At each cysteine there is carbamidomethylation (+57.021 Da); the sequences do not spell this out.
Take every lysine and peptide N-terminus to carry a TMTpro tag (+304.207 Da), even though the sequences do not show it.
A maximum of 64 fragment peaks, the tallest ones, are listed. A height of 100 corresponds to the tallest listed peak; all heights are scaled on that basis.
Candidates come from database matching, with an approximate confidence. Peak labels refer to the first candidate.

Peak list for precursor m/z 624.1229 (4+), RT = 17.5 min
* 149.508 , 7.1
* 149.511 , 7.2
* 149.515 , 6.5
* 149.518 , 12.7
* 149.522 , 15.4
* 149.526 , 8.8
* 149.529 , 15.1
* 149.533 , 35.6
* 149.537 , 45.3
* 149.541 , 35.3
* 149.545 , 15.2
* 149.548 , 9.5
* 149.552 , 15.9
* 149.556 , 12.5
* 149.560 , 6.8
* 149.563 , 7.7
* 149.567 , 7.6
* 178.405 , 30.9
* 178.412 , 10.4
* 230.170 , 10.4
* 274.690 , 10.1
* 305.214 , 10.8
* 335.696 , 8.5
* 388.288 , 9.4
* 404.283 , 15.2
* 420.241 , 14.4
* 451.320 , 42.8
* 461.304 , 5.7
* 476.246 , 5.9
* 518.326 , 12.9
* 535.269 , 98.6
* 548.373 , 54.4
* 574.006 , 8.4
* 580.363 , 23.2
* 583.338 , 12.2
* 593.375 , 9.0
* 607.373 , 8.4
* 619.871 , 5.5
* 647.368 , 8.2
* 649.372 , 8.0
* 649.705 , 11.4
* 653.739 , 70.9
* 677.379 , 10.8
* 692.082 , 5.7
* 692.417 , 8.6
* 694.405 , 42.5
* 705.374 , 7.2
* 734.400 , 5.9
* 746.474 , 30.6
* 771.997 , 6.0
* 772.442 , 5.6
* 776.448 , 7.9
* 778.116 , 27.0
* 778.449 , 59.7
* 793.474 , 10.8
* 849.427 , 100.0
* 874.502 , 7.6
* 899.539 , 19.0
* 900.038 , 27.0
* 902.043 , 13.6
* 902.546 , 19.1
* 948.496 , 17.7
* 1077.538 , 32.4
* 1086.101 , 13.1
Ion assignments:
m/z 274.690: y2^2+
m/z 305.214: intact tag
m/z 420.241: b1
m/z 451.320: y1
m/z 476.246: b5^2+
m/z 535.269: b2
m/z 548.373: y2
m/z 583.338: b10^3+
m/z 619.871: parent-NH3^4+
m/z 649.372: b12^3+
m/z 649.705: b12^3+ isotope
m/z 653.739: y12^3+
m/z 692.082: y13^3+
m/z 692.417: y13^3+ isotope
m/z 746.474: y4
m/z 771.997: y9^2+
m/z 776.448: b8^2+
m/z 874.502: b10^2+
Proposed sequence: DDPYRPAKPVPTPK
Confidence: 99%
Modifications: only the fixed ones
Chemical formula: C96[13C]21H188N22[15N]6O30
Calculated mass: 2492.4573 Da
Mass error: +2.1 ppm
Protein: Serine/threonine-protein kinase RIO3 (RIOK3, O14730)
Residues: 139-152
Protein's organism: Homo sapiens
Precursor neutral mass: 2492.462 Da

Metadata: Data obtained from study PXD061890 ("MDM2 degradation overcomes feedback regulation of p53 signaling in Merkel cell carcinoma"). Source species: Homo sapiens. Proteolysis was carried out with trypsin. For these measurements the instrument was Orbitrap Fusion Lumos and fragmentation was done by HCD.